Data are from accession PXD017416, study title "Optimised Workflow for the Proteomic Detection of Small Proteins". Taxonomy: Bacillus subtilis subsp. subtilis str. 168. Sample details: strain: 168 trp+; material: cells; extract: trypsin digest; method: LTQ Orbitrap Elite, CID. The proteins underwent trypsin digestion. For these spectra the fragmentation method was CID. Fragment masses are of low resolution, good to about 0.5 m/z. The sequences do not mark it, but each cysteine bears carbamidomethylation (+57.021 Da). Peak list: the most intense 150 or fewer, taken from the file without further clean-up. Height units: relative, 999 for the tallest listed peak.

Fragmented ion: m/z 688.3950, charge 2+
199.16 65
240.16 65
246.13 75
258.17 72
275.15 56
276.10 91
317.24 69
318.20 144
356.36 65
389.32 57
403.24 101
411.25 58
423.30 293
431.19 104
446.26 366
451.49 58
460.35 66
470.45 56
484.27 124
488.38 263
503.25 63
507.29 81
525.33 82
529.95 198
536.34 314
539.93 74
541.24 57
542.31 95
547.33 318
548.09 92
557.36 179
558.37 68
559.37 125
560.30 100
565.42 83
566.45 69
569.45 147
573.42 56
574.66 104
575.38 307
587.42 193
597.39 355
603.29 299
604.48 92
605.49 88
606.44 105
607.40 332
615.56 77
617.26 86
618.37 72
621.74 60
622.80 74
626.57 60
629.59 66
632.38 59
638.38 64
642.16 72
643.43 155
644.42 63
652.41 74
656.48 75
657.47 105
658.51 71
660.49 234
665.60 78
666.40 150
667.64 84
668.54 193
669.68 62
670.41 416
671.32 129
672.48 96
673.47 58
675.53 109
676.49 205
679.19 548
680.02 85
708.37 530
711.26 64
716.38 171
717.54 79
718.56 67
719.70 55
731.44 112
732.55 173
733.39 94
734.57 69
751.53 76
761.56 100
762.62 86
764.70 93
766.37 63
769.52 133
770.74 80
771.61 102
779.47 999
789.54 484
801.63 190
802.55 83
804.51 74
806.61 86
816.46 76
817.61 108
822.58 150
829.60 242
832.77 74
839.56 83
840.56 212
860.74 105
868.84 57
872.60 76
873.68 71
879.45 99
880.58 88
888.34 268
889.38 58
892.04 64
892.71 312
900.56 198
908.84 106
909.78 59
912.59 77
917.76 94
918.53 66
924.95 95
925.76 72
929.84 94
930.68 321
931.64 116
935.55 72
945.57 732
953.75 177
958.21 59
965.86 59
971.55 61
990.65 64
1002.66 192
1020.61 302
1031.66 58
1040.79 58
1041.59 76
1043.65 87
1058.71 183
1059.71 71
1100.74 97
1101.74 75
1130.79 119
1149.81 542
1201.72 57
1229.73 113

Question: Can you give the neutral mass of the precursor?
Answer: 1374.775 Da [(m/z − 1.00728) × 2].

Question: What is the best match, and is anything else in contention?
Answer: LIEQLATALFEK
P(correct): 0.99

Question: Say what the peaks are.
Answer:
y(7)	779.47
precursor-H2O^2+	679.19
y(10)	1149.81
y(6)	708.37
b(5)	597.39
y(5)	607.40
y(4)	536.34
y(8)	892.71
y(10)^2+	575.38
y(9)	1020.61
y(3)	423.30
b(8)	840.56
b(6)	668.54
b(9)	953.75
b(8)-H2O	822.58
a(5)	569.45
b(7)	769.52
b(4)	484.27
b(11)	1229.73
b(10)	1100.74
y(2)	276.10
b(7)-H2O	751.53
b(10) isotope	1101.74
b(9)-H2O	935.55
y(2)-H2O	258.17
a(2)	199.16
b(3)	356.36
b(6) isotope	669.68
a(11)	1201.72

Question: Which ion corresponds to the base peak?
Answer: The peak at m/z 779.47 is the ion y(7), which here means the last 7 residues (ATALFEK), charge 1+.